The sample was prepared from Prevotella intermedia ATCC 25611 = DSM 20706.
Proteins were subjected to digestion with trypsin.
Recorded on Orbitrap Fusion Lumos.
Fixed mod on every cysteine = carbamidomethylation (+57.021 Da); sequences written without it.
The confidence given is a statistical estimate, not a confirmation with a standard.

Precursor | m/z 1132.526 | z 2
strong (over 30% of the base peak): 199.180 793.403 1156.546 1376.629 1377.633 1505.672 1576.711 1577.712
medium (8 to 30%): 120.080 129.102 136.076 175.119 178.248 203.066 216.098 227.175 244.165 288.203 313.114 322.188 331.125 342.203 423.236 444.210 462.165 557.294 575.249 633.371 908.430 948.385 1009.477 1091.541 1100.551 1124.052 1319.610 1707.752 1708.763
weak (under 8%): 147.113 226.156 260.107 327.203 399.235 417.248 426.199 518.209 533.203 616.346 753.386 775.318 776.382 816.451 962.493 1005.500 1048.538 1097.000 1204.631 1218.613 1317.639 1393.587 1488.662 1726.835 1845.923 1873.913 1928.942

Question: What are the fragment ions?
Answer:
793.403 → y(6)
1377.633 → y(11) 13C
1376.629 → y(11)
1577.712 → y(13) 13C
1156.546 → y(9)
1576.711 → y(13)
1505.672 → y(12)
199.180 → a(2)
1009.477 → y(8)
633.371 → y(5)
175.119 → y(1)
331.125 → int DSQ
1708.763 → y(14) 13C
423.236 → y(3)
1707.752 → y(14)
1319.610 → y(10)
313.114 → int DSQ-H2O
342.203 → b(3)
216.098 → int SQ
227.175 → b(2)
908.430 → y(7)
136.076 → imm(Y)
322.188 → y(2)
120.080 → imm(F)
444.210 → int IDSQ
462.165 → int DSQM
557.294 → b(5)
203.066 → int DS
776.382 → y(6)-NH3
260.107 → int QM
616.346 → y(5)-NH3

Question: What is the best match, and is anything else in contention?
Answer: LIDSQMAEGYFTDCPITFR
Chance of being right: 0.99

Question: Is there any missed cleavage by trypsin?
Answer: None.

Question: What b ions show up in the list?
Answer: b2, b3 and b5.

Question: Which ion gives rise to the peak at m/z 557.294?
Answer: That's b(5) at m/z 557.294, in other words the first 5 residues (LIDSQ), charge 1+.